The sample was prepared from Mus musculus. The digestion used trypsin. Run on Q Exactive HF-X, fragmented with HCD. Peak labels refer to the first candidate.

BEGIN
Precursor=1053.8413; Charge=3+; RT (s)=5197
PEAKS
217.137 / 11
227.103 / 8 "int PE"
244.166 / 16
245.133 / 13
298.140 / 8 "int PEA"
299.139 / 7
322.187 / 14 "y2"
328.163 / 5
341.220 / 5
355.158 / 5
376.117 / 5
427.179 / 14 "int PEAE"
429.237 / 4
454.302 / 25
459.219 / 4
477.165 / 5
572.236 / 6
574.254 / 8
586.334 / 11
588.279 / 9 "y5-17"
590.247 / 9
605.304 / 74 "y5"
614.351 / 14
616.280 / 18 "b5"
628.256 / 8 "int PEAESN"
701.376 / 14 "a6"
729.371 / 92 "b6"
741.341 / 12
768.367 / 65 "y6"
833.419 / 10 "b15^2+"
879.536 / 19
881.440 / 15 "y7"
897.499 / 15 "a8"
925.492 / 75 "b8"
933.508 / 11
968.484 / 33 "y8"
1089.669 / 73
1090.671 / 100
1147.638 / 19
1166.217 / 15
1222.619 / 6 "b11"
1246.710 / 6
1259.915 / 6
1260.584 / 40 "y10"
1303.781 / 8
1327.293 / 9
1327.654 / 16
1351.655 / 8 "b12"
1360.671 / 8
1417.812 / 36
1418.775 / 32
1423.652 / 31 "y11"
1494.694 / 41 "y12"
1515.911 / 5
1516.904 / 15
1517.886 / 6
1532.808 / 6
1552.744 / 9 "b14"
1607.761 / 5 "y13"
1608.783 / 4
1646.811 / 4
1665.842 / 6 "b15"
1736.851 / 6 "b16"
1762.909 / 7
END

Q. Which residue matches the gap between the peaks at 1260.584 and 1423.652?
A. Spacing 163.068 -> tyrosine (Y), residue mass 163.063.

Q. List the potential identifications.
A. RDNMVIPVPEAESNIAYYESIYPGEFR, confident, 99%
Probably co-isolated: MEDTLVNNVPLPNTLPLPK [z=2] - y2 = 244.17 | b3 = 376.12 | y4 = 454.30 | b4 = 477.17 | b5 = 590.25 | y10 = 1089.67